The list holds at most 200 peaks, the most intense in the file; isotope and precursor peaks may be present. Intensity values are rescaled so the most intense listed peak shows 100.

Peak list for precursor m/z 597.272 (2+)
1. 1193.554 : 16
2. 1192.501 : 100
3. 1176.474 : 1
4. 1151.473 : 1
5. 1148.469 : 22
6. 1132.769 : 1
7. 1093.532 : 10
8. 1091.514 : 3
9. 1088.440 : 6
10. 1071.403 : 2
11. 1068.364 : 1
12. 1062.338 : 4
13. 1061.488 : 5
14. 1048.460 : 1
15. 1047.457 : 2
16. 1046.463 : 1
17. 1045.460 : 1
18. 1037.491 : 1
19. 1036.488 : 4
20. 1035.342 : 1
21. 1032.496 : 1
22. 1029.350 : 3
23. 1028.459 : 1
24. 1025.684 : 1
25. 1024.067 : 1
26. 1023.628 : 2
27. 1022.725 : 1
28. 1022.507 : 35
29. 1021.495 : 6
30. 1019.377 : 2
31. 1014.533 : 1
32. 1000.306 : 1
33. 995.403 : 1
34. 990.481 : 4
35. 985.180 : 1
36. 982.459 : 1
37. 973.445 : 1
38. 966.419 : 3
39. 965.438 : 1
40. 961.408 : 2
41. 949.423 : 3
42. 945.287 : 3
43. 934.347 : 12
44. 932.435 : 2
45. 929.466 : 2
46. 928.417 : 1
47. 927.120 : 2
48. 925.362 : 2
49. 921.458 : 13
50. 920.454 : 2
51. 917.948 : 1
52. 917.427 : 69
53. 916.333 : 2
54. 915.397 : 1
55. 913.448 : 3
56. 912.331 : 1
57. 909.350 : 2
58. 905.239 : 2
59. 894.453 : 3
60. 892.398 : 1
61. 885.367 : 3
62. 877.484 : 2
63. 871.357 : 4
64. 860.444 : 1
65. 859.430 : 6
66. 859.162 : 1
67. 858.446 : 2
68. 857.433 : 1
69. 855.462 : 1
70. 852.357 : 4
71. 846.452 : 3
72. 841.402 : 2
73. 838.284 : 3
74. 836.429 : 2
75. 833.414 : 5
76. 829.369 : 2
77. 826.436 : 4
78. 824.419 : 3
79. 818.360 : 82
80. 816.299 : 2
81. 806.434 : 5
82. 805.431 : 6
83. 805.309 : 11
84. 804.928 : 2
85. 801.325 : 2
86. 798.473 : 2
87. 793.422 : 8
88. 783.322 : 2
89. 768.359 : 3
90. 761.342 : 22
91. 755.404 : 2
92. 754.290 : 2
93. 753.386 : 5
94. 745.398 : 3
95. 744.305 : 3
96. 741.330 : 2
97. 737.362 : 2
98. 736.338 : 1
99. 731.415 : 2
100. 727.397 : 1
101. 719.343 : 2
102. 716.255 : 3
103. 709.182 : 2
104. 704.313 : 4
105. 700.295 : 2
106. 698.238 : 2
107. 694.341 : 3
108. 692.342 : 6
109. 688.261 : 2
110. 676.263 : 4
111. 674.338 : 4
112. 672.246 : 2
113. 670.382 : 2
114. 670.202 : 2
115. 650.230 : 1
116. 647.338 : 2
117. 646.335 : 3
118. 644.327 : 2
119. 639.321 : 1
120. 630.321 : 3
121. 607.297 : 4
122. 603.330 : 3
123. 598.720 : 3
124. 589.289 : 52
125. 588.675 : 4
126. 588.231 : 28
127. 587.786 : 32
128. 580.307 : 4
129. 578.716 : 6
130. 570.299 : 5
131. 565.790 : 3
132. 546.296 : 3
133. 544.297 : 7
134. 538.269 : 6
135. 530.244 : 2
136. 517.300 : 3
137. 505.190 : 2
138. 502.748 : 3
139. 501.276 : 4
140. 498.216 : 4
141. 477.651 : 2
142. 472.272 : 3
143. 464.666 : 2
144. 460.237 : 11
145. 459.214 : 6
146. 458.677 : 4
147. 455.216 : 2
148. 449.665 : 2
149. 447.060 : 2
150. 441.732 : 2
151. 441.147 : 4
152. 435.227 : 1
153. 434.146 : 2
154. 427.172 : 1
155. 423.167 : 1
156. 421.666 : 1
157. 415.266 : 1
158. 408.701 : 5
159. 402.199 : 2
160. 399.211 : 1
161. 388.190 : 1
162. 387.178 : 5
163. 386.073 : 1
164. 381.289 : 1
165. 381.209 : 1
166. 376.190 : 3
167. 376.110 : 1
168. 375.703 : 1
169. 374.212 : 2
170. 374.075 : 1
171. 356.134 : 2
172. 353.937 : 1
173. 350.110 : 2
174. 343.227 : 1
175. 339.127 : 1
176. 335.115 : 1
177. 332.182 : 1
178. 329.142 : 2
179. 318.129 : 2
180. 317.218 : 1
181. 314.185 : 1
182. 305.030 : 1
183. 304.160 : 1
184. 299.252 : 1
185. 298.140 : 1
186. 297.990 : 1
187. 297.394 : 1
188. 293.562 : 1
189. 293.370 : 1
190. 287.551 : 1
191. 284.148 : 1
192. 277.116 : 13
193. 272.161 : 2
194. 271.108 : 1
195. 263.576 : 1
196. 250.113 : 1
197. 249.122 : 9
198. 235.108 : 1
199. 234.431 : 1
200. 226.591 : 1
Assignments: 589.289 is y5, 704.313 is y6, 761.342 is y7, 818.360 is y8, 917.427 is y9, 459.214 is y9^2, 1046.463 is y10, 277.116 is b2, 376.190 is b3, 744.305 is y7-NH3, 801.325 is y8-NH3, 1028.459 is y10-H2O, 249.122 is a2, 318.129 is internal SET, 329.142 is internal VGGD
Putative peptide: FEVGGDPSETR (prob. 0.99)
Modified residues: none
Molecular formula: C50H76N14O20
Bond coverage: 6 of 10
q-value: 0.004
Taxon: Periconia digitata
Measured neutral mass: 1192.529 Da
Peptide ends: one end was not made by the enzyme

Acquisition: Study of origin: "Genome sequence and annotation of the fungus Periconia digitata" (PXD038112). Organism(s): Periconia digitata. The sample: strain: Y3 (CNCM I-4278); material: mycelium. Peptides were produced with trypsin as the protease. Run on timsTOF Pro.